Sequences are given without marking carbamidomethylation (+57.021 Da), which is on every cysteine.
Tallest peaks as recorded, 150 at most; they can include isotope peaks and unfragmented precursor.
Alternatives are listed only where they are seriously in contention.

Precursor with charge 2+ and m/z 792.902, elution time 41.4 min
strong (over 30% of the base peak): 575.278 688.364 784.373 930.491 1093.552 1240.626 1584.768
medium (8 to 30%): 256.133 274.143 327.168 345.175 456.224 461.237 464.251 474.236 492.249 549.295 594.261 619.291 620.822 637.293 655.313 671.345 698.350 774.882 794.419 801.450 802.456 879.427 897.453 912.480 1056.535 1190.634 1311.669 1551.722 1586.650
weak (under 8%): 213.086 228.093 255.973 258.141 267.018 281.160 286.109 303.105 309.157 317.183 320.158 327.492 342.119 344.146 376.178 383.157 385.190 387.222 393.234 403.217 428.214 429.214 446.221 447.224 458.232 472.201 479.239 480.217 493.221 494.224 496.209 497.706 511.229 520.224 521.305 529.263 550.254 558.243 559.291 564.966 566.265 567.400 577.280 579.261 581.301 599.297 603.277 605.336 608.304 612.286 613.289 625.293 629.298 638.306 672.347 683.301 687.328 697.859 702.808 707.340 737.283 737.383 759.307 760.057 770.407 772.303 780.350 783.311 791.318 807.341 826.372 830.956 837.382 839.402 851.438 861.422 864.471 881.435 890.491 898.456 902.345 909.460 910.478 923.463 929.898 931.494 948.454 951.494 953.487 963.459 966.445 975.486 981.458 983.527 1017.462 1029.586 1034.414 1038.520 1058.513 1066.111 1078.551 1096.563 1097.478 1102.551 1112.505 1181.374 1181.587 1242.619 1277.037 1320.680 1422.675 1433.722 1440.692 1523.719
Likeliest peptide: ATTAFYEILNGEQK (prob. 99%)
Calculated monoisotopic mass: 1583.7831 Da; Intensity explained: 59%; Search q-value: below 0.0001; From protein: Probable ATP-binding protein YbiT (SAMN05444388_10220, A0A1M6XU67); Position in protein: 355-368; Protein's organism: Flavobacterium johnsoniae
Peak identities:
| m/z | ion |
|---|---|
| 256.133 | b3-H2O |
| 258.141 | y2-NH3 |
| 274.143 | b3 |
| 317.183 | a4 |
| 327.168 | b4-H2O |
| 345.175 | b4 |
| 461.237 | y4 |
| 464.251 | a5 |
| 474.236 | b5-H2O |
| 492.249 | b5 |
| 558.243 | y5-NH3 |
| 575.278 | y5 |
| 620.822 | y10++ |
| 637.293 | b6-H2O |
| 655.313 | b6 |
| 671.345 | y6-NH3 |
| 672.347 | y6-NH3 iso1 |
| 688.364 | y6 |
| 697.859 | y12-H2O++ |
| 698.350 | y12-NH3++ |
| 784.373 | p-NH3++ |
| 801.450 | y7 |
| 802.456 | y7 iso1 |
| 879.427 | b8-H2O |
| 897.453 | b8 |
| 898.456 | b8 iso1 |
| 912.480 | y8-H2O |
| 930.491 | y8 |
| 931.494 | y8 iso1 |
| 1093.552 | y9 |
| 1181.587 | b11 |
| 1240.626 | y10 |
| 1311.669 | y11 |

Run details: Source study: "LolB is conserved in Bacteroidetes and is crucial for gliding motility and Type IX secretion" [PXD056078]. The sample under study is from Flavobacterium johnsoniae. Membranes pelleted by ultracentrifugation, inner membrane solubilized with N-lauroylsarcosine; FASP trypsin digestion; nanoElute2 60 min gradient, C18 25 cm column; timsTOF Pro PASEF; PEAKS label-free quantification. The digesting enzyme was trypsin. The peptides were measured on timsTOF Pro.